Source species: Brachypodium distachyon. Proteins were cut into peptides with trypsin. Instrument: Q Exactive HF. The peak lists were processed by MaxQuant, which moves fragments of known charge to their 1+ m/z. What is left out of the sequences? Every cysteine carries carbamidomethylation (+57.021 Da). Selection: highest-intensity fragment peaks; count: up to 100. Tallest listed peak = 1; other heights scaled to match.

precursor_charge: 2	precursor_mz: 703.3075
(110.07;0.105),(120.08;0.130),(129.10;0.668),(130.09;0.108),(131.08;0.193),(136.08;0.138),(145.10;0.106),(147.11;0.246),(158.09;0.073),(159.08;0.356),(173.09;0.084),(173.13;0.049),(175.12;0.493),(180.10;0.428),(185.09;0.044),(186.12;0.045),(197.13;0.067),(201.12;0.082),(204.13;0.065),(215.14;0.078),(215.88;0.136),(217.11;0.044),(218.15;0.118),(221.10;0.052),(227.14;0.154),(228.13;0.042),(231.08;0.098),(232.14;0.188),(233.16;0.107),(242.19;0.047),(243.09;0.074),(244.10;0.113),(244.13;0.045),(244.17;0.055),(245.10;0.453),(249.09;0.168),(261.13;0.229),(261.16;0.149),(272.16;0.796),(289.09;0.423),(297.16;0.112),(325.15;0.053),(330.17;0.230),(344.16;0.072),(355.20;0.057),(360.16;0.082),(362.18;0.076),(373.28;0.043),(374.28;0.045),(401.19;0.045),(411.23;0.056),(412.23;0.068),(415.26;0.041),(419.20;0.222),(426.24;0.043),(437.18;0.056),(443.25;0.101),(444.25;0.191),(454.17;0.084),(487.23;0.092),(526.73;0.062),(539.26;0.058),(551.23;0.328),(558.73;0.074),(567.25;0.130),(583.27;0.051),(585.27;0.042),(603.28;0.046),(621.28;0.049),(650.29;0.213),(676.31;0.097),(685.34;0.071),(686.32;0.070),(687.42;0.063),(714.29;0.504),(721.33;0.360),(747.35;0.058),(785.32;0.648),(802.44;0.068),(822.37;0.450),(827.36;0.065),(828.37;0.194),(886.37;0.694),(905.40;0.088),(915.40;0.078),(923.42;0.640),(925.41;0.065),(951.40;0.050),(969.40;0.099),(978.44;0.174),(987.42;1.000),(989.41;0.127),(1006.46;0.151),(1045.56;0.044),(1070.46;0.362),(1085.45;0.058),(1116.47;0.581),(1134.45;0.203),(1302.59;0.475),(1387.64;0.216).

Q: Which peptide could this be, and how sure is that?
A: SALM(ox)TTAYNM(ox)DR, probability 0.99

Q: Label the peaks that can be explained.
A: y8 (987.42) | b3 (272.16) | y7 (886.37) | y6 (785.32) | y8-CH4SO (923.42) | b10 (1116.47) | y5 (714.29) | y1 (175.12) | y7-CH4SO (822.37) | y9-CH4SO (1070.46) | y6-CH4SO (721.33) | b2 (159.08) | y4 (551.23) | b4 (419.20) | y5-CH4SO (650.29) | y9 (1134.45) | a2 (131.08) | imm(Y) (136.08) | y8-H2O (969.40) | y4-CH4SO (487.23) | int(LM(ox)T) (362.18) | y9-H2O²⁺ (558.73) | y1-NH3 (158.09) | int(LM(ox)T-H2O) (344.16) | b4-CH4SO (355.20) | y3 (437.18) | a3 (244.17) | b6-H2O (603.28) | b4-H2O (401.19)

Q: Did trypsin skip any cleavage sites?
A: Count: 0.